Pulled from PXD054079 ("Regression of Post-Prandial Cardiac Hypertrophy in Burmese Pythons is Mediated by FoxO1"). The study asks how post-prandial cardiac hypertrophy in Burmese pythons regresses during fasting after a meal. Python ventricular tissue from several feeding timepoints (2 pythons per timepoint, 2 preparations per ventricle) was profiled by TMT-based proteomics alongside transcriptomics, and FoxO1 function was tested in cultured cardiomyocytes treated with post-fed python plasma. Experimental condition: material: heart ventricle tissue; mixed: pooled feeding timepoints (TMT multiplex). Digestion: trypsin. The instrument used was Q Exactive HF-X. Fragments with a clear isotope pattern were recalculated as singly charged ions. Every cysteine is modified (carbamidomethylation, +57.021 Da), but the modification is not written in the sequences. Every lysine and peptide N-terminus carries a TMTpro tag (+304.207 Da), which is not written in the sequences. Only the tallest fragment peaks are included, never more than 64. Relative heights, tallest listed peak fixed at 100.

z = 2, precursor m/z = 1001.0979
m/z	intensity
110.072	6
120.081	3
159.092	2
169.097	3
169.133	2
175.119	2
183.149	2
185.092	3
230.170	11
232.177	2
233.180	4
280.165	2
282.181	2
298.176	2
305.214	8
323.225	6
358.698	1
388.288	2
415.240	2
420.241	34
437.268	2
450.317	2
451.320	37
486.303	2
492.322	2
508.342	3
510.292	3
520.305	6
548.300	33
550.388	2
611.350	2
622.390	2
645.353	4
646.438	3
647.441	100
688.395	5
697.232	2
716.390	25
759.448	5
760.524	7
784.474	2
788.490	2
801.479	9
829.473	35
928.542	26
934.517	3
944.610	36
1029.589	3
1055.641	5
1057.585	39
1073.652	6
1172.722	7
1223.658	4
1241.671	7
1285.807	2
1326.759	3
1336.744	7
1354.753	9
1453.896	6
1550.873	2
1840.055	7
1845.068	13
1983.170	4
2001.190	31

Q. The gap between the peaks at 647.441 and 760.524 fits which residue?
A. The residue mass of leucine or isoleucine (L/I) is 113.084, which matches the gap of 113.083.

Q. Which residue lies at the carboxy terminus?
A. Lysine, symbol K.

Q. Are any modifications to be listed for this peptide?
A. No modifications to list.

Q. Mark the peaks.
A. 647.441 is y3; 1057.585 is b7; 451.320 is y1; 944.610 is y6; 829.473 is b5; 420.241 is b1; 548.300 is b2; 2001.190 is p; 928.542 is b6; 716.390 is b4; 801.479 is a5; 1354.753 is b10; 305.214 is intact tag; 1241.671 is b9; 1172.722 is y8; 760.524 is y4; 1336.744 is b10-H2O; 1073.652 is y7; 520.305 is a2; 1453.896 is y11; 1055.641 is y7-H2O; 688.395 is a4; 645.353 is b3; 1223.658 is b9-H2O; 1326.759 is a10; 1029.589 is a7; 510.292 is internal PAIVE; 169.097 is internal PA; 185.092 is internal PS; 1550.873 is b12; 550.388 is y2; 282.181 is internal PAI; 280.165 is internal PSI-H2O; 1285.807 is y9; 298.176 is internal PSI

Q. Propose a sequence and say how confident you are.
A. DQPAIVEPSIPVK
Probability correct: 0.99
Also possible: none

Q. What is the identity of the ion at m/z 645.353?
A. The peak at m/z 645.353 is assigned to b3, which represents the first 3 residues (DQP), charge 1+.